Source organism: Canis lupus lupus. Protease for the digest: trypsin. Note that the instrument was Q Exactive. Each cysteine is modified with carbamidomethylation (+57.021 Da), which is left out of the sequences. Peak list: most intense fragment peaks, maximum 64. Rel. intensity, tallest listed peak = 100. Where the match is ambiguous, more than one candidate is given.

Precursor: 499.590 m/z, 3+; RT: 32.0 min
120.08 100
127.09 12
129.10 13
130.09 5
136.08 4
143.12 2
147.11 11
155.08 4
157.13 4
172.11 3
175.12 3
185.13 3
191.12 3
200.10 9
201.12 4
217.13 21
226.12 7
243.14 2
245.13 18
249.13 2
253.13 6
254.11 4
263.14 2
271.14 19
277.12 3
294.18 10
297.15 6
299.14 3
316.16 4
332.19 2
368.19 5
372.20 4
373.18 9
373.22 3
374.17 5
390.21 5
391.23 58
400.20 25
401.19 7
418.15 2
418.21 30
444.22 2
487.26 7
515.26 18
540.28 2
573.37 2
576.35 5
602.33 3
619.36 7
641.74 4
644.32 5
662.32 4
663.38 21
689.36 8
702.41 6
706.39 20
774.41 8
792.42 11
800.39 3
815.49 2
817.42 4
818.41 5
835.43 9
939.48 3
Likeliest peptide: QAAFPFESGK(+43.01)PFK
ID confidence: probable
Modifications: carbamylation on K10
Formula: C71H101N17O19
Monoisotopic mass: 1495.7460 Da
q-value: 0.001
Order taken from the database: Q1-A2, G9-K10
Peak assignments:
120.08 100 imm. F
127.09 12 ?
129.10 13 y1-H2O+
130.09 5 y1-NH3+
136.08 4 ?
143.12 2 ?
147.11 11 y1+
155.08 4 ?
157.13 4 ?
172.11 3 a2+
175.12 3 ?
185.13 3 ?
191.12 3 ?
200.10 9 b2+
201.12 4 ?
217.13 21 int FP-CO
226.12 7 ?
243.14 2 a3+
245.13 18 int FP
249.13 2 ?
253.13 6 b3-H2O+
254.11 4 b3-NH3+
263.14 2 ?
271.14 19 b3+
277.12 3 int FE
294.18 10 y2+
297.15 6 ?
299.14 3 ?
316.16 4 int AFP
332.19 2 ?
368.19 5 ?
372.20 4 ?
373.18 9 ?
373.22 3 y3-H2O+
374.17 5 int PFE
390.21 5 a4+
391.23 58 y3+
400.20 25 b4-H2O+
401.19 7 ?
418.15 2 ?
418.21 30 b4+
444.22 2 ?
487.26 7 a5+
515.26 18 b5+
540.28 2 y9++
573.37 2 ?
576.35 5 ?
602.33 3 y5-NH3+
619.36 7 y5+
641.74 4 ?
644.32 5 b6-H2O+
662.32 4 b6+
663.38 21 ?
689.36 8 y6-NH3+
702.41 6 ?
706.39 20 y6+
774.41 8 ?
792.42 11 ?
800.39 3 ?
815.49 2 ?
817.42 4 y7-H2O+
818.41 5 ?
835.43 9 y7+
939.48 3 ?